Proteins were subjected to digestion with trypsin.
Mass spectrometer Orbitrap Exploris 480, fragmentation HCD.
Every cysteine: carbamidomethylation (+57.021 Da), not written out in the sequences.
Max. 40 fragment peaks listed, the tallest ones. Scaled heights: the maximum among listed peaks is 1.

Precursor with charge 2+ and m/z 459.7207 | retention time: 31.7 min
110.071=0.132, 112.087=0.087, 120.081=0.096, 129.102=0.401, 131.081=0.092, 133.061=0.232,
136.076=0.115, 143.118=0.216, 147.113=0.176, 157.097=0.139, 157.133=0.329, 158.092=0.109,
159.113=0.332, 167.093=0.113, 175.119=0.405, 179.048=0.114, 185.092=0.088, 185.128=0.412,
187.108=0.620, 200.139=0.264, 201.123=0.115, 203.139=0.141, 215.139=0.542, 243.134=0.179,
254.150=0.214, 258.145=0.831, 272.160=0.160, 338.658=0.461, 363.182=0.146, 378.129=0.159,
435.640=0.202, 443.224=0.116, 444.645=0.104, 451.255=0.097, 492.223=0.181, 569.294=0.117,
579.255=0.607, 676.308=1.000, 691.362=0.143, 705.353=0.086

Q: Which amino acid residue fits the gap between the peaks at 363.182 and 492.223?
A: The observed gap, 129.041, agrees with the residue mass of glutamate (E), 129.043.

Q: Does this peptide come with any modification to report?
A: No, none.

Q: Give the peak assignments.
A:
  175.119 y1
  363.182 y3
  492.223 y4
  579.255 y5
  676.308 y6
  338.658 y6++
  243.134 b2
  158.092 y1-NH3
  215.139 a2
  112.087 imm R-NH3

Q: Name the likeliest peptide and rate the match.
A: LEPSEMGR
Estimated confidence: 99%

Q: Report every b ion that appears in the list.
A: b2.

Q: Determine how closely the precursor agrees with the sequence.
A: Calculated m/z 459.7211 implies an error of -0.9 ppm.

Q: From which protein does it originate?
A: V-type proton ATPase 116 kDa subunit a 1 (ATP6V0A1, Q29466), residues 155 to 162.

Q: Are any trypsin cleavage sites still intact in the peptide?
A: None.